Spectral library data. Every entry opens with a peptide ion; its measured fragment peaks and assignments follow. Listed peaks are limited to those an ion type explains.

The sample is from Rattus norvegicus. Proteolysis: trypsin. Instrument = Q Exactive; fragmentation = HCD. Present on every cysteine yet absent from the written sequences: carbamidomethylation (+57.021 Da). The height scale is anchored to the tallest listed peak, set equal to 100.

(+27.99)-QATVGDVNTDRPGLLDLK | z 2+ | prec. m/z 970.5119
147.113	49	y1
157.061	22	b1
200.104	8	a2
201.123	6	int TV
210.087	7	b2-H2O
216.098	8	int NT
228.098	45	b2
260.197	95	y2
301.151	16	a3
311.134	100	b3-H2O
329.145	59	b3
329.181	6	int ATVG
375.224	13	y3
410.201	62	b4-H2O
428.214	15	b4
485.232	6	b5
488.302	6	y4
582.248	7	b6-H2O
600.261	10	b6
670.875	7	y12++
755.469	14	y7
756.913	8	y14++
911.564	32	y8
1127.636	9	y10
1185.544	14	b11
1241.680	31	y11
1340.748	17	y12
1452.697	9	b14
1453.701	14	b14 13C
1455.769	11	y13
1494.792	8	y14-H2O
1495.749	13	y14-NH3
1512.799	76	y14
1611.857	25	y15
1680.818	59	b16
1712.918	9	y16
Match probability: 90%